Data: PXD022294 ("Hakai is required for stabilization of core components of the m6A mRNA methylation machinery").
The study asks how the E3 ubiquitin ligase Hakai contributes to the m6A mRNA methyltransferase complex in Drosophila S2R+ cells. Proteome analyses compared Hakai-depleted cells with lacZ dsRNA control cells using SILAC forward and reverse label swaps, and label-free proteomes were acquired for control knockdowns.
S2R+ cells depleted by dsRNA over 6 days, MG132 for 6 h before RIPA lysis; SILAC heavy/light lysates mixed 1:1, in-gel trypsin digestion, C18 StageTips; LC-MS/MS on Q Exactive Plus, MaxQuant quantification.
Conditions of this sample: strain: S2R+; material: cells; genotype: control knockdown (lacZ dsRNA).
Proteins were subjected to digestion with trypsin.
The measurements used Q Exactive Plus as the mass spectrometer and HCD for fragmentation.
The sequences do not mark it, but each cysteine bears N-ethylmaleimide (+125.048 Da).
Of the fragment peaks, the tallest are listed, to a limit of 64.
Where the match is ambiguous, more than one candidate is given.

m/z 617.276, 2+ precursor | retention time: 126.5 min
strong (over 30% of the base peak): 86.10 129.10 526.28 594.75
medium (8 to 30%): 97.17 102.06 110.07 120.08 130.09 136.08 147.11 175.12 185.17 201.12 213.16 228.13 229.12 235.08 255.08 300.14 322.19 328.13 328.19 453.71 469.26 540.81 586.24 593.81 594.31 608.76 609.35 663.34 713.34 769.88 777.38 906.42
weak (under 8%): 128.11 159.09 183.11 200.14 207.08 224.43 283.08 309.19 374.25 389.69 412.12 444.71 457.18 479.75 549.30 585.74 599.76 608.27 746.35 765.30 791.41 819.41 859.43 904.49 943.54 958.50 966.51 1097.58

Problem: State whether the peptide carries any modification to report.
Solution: No, nothing to report.

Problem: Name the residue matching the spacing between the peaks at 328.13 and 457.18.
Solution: With a residue mass of 129.04, glutamate (E) matches the gap of 129.05.

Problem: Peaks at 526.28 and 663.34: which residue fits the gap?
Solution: Gap 137.06: histidine (H), residue mass 137.06.

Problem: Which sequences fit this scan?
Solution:
  CVENHGFFR (almost certain, 99%)

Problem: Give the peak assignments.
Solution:
y(4)	526.28
y(1)	175.12
precursor-NH3²⁺	608.76
a(2)	300.14
y(5)	663.34
Imm-H	110.07
Imm-F	120.08
y(7)	906.42
y(6)	777.38
Imm-E	102.06
y(2)	322.19
b(2)	328.13
y(3)	469.26
y(7)²⁺	453.71
b(3)	457.18
precursor-H2O²⁺	608.27
y(7)-H2O²⁺	444.71
b(6)	765.30

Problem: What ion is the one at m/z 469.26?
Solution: It is y(3) at m/z 469.26: the last 3 residues (FFR), charge 1+.

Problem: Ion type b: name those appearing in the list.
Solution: b2, b3 and b6.

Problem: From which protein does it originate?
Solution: Moesin/ezrin/radixin homolog 1 (Cdep, A8JQT5), residues 343 to 351.

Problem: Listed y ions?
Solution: y1, y2, y3, y4, y5, y6 and y7.